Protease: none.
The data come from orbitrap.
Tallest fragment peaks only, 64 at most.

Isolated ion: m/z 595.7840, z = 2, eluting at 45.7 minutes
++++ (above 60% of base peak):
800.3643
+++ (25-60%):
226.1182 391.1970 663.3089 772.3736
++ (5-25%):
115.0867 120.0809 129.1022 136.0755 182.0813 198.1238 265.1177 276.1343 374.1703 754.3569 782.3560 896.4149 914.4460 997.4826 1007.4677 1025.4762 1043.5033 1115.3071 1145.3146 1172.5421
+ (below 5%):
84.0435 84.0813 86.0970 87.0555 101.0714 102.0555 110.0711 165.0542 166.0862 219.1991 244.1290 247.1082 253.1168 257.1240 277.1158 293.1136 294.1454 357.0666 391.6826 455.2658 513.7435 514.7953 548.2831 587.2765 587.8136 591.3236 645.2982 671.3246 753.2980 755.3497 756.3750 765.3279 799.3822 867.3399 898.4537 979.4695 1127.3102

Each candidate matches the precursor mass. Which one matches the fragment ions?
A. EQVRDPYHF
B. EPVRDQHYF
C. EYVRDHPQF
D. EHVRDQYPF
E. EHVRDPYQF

C, EYVRDHPQF.

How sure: 0.99
Peak assignments: 84.0435 [imm E-H2O], 101.0714 [imm Q], 102.0555 [a1], 110.0711 [imm H], 120.0809 [imm F], 136.0755 [imm Y], 166.0862 [y1], 198.1238 [internal PQ-CO], 226.1182 [internal PQ], 265.1177 [a2], 276.1343 [y2-H2O], 277.1158 [y2-NH3], 293.1136 [b2], 294.1454 [y2], 374.1703 [b3-H2O], 391.1970 [y3], 391.6826 [b6-H2O++], 548.2831 [b4], 587.2765 [precursor-NH3++], 645.2982 [b5-H2O], 663.3089 [b5], 772.3736 [a6], 782.3560 [b6-H2O], 799.3822 [y6], 800.3643 [b6], 898.4537 [y7], 997.4826 [a8], 1007.4677 [b8-H2O], 1025.4762 [b8], 1043.5033 [y8-H2O]